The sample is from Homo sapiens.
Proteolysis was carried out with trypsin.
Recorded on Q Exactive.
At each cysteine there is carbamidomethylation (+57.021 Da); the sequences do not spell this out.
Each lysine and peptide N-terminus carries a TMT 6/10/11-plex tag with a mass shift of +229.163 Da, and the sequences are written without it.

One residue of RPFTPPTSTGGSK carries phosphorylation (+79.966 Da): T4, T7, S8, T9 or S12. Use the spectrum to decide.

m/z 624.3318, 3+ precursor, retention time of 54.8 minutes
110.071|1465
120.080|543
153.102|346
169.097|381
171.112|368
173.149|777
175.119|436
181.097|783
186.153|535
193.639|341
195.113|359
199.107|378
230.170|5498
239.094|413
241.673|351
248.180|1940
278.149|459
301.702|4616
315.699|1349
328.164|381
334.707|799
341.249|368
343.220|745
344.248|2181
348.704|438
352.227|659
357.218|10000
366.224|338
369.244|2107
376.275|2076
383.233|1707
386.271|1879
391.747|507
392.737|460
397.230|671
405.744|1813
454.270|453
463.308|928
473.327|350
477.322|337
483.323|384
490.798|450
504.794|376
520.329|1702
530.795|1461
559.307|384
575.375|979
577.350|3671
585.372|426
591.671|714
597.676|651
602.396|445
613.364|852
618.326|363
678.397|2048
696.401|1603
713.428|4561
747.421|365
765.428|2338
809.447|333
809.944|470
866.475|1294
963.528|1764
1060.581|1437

ion(s): y9++ at 530.795, y8 at 963.528 and y9 at 1060.581 | fits: T4 | does not fit: T7. The observation of y9++ at 530.795, y6 at 765.428 and y8 at 963.528 is consistent with T4 and inconsistent with S8. y5 at 678.397, y6 at 765.428 and y8 at 963.528 can be explained by T4 but not by T9. The modified residue is T4: RPFT[+79.9663]PPTSTGGSK.

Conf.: 0.99
Fragment ions: imm F = 120.080, internal-PT-CO = 171.112, internal-PT-H2O = 181.097, b1++ = 193.639, internal-PP = 195.113, internal-PT = 199.107, cleaved tag = 230.170, b3++ = 315.699, b4-H3PO4++ = 357.218, y1 = 376.275, b1 = 386.271, b5-H3PO4++ = 405.744, b6-H3PO4++ = 454.270, y2 = 463.308, b2 = 483.323, b7-H3PO4++ = 504.794, y3 = 520.329, y9++ = 530.795, y4 = 577.350, prec-H3PO4+++ = 591.671, a3 = 602.396, b3-NH3 = 613.364, prec-H2O+++ = 618.326, y5 = 678.397, b4-H3PO4 = 713.428, y6-H2O = 747.421, y6 = 765.428, y7 = 866.475, y8 = 963.528, y9 = 1060.581